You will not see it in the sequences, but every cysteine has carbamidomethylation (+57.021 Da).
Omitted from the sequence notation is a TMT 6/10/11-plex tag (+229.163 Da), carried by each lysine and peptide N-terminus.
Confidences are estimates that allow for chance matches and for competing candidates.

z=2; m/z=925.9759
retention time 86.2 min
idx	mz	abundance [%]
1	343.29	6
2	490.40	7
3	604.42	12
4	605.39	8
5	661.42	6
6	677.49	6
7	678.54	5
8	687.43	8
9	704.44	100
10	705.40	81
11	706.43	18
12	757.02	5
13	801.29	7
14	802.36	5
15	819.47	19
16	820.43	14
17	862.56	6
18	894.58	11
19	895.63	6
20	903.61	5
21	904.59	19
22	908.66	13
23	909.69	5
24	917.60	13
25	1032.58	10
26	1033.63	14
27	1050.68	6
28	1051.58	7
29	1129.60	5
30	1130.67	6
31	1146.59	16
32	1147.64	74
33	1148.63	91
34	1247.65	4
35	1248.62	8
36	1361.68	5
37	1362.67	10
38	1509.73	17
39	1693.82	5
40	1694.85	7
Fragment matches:
* 704.44 = y7
* 1147.64 = b8
* 819.47 = y8
* 1146.59 = y11
* 604.42 = b3
* 1032.58 = b7
* 801.29 = y8-H2O
* 490.40 = b2
* 1130.67 = b8-NH3
* 343.29 = b1
* 677.49 = a4
* 903.61 = b6
* 1361.68 = y13
* 1247.65 = y12
First choice: LFNTPTEN(deam)GSLGQSR
Certainty: confident, 99%
Modified residues: deamidation on N8 | Formula: C76[13C]4H128N21[15N]O28 | Calculated monoisotopic mass: 1849.9373 Da | Error: -0.0 ppm | Cleavages seen: 7 of 14 | Protein match: Zinc finger BED domain-containing protein 4 (ZBED4, O75132) | Position in protein: 1134-1148 | Protein's organism: Homo sapiens | Precursor neutral mass: 1849.937 Da | Residues the ladder does not order: P5-T6, G9-R15

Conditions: Origin (species): Homo sapiens. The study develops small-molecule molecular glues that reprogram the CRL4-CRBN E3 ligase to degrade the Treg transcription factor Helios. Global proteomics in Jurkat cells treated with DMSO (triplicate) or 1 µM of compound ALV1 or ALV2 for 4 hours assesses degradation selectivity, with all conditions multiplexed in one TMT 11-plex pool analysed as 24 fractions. Experimental condition: run type: fraction series; strain: Jurkat; material: cells; health: T-cell acute lymphoblastic leukemia cell line; time: 4 hours; tmt channels: vehicle (DMSO) x3, ALV1 1 µM, ALV2 1 µM; fraction: 22. Digestion was done with trypsin. The peptide ions were fragmented by CID; the mass spectrometer was Orbitrap Fusion Lumos. Low-resolution MS/MS; allow 0.5 m/z on fragment masses.